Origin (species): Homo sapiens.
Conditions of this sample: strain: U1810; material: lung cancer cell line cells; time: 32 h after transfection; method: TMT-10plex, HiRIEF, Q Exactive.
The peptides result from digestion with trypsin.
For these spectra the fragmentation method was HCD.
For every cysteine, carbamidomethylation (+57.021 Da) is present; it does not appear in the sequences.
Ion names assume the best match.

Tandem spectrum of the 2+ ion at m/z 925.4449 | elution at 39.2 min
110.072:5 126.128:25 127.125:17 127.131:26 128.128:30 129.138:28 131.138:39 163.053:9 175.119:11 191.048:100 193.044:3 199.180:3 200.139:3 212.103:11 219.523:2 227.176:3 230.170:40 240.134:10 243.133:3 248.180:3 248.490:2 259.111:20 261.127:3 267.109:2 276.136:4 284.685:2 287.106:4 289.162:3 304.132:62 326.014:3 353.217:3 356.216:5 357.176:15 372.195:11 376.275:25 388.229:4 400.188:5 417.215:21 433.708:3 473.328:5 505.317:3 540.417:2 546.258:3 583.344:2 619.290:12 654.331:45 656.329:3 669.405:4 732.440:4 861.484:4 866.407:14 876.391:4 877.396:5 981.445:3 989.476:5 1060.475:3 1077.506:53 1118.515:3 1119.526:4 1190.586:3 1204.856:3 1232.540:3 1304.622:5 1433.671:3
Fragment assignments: 175.119 [y1], 289.162 [y2], 388.229 [y3], 654.331 [y5], 866.407 [y7], 433.708 [y7++], 1077.506 [y9], 1190.586 [y10], 1304.622 [y11], 1433.671 [y12], 191.048 [b1], 304.132 [b2], 417.215 [b3], 546.258 [b4], 1060.475 [y9-NH3], 240.134 [b2-CH4SO], 353.217 [b3-CH4SO], 163.053 [a1], 276.136 [a2], 199.180 [int(IL-CO)], 212.103 [int(PN)], 227.176 [int(IL)], 243.133 [int(LE)], 267.109 [int(HE)], 356.216 [int(ILE)], 357.176 [int(LEN)], 110.072 [H immonium]
Potential peptides:
* [Carbamyl]-M[Oxidation]ILENIPNPDHEVNR	0.99
Mods: carbamylation on the N-terminus and oxidation on M1
Precursor mass error: -1.9 ppm
Backbone bonds with an ion: 11 of 14
Protein's organism: Homo sapiens
Stretches of unproven order: P7-N8, P9-D10, H11-E12